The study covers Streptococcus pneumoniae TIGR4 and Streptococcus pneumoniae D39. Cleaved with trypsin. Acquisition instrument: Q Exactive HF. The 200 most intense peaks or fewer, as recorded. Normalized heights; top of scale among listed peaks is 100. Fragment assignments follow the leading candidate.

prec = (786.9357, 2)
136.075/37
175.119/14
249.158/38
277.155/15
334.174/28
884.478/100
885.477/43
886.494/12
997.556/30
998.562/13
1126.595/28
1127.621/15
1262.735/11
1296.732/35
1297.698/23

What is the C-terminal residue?
Arginine, written R.

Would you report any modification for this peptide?
Negative.

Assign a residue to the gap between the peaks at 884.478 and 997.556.
gap=113.078; residue=leucine or isoleucine (L/I); residue mass=113.084

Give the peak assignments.
136.08: imm. Y
175.12: y1
249.16: a2
277.16: b2
334.17: b3
884.48: y7
885.48: y7 isotope
997.56: y8
998.56: y8 isotope
1126.60: y9
1296.73: y11

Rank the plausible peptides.
IYGLELPLLQEER
Probability: 0.99

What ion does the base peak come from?
Peak at m/z 884.478, assigned y7: the last 7 residues (PLLQEER), charge 1+.

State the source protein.
Peptidase, M20/M25/M40 family protein (SPD_0152, A0A0H2ZLI6, Streptococcus pneumoniae), residues 280 to 292.